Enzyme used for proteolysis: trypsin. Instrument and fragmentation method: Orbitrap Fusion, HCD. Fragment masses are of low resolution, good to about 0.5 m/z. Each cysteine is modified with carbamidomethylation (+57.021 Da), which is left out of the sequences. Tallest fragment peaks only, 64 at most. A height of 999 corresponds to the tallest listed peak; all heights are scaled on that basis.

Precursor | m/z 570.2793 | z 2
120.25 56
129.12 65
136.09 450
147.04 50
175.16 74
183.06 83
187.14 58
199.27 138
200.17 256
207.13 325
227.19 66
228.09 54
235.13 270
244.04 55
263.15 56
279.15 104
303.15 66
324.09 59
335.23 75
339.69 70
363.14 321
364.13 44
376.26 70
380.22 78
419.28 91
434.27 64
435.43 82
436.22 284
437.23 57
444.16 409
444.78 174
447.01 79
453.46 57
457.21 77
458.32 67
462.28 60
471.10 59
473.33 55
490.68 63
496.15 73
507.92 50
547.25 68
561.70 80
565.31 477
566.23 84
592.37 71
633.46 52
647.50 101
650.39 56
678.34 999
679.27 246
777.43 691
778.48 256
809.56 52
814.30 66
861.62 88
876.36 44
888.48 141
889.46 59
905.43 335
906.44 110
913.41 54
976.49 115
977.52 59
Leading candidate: YAQVLETCR (99%)
Modifications: only the fixed ones
Formula: C48H78N14O16S
Calculated monoisotopic mass: 1138.5441 Da
Precursor mass error: -0.0 ppm
Cleavages seen: 7 of 8
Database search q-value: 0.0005
Measured neutral mass: 1138.544 Da
Stretches of unproven order: T7-C8
Peak identities:
- 175.16: y1
- 436.22: y3
- 565.31: y4
- 678.34: y5
- 339.69: y5^2
- 777.43: y6
- 905.43: y7
- 976.49: y8
- 235.13: b2
- 363.14: b3
- 462.28: b4
- 419.28: y3-NH3
- 547.25: y4-H2O
- 888.48: y7-NH3
- 207.13: a2
- 434.27: a4
- 444.16: b4-H2O or y7-H2O^2
- 364.13: b3+i
- 437.23: y3+i
- 566.23: y4+i
- 679.27: y5+i
- 778.48: y6+i
- 889.46: y7-NH3+i
- 906.44: y7+i
- 977.52: y8+i